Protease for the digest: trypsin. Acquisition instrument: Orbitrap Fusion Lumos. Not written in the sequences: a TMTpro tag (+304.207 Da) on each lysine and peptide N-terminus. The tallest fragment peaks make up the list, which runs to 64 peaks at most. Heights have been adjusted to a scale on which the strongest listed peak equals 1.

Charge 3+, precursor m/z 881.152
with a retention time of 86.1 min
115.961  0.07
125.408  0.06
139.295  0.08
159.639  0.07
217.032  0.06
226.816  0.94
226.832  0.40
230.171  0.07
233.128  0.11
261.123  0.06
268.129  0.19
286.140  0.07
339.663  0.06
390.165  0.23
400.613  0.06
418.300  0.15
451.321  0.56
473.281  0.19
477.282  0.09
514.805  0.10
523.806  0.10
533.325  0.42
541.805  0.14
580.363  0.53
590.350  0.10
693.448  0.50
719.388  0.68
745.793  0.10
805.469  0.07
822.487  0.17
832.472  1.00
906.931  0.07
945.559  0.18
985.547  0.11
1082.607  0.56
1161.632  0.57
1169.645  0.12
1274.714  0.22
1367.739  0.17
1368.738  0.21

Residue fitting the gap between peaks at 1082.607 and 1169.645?
gap=87.038; residue=serine (S); residue mass=87.032

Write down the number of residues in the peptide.
The peptide has 18 residues.

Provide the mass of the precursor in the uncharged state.
2640.434 Da, where the mass equals 3 times (m/z − 1.00728).

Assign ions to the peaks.
mz,ion
451.321,y_1 +K
580.363,y_2 +E
693.448,y_3 +L
822.487,y_4 +E
985.547,y_5 +Y
1082.607,y_6 +P
541.805,y_6^2
1169.645,y_7 +S
1367.739,y_9 +PT
418.300,b_1 +L
533.325,b_2 +N[+0.9840]
590.350,b_3 +G
719.388,b_4 +E
832.472,b_5 +I
945.559,b_6 +I
1161.632,b_8 +TD
1274.714,b_9 +L
805.469,y_4-NH3
233.128,int PY-CO
261.123,int PY
268.129,int PTS-H2O
286.140,int PTS
390.165,int PYE
1368.738,y_9 M+1

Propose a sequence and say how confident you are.
  LN[+0.9840]GEIITDLPTSPYELEK - almost certain, 99%

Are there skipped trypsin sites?
No site was missed.

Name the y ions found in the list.
y1, y2, y3, y4, y5, y6, y7 and y9.

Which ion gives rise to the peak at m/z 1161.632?
Ion b_8 is the peak at m/z 1161.632: the first 8 residues (LNGEIITD), charge 1+.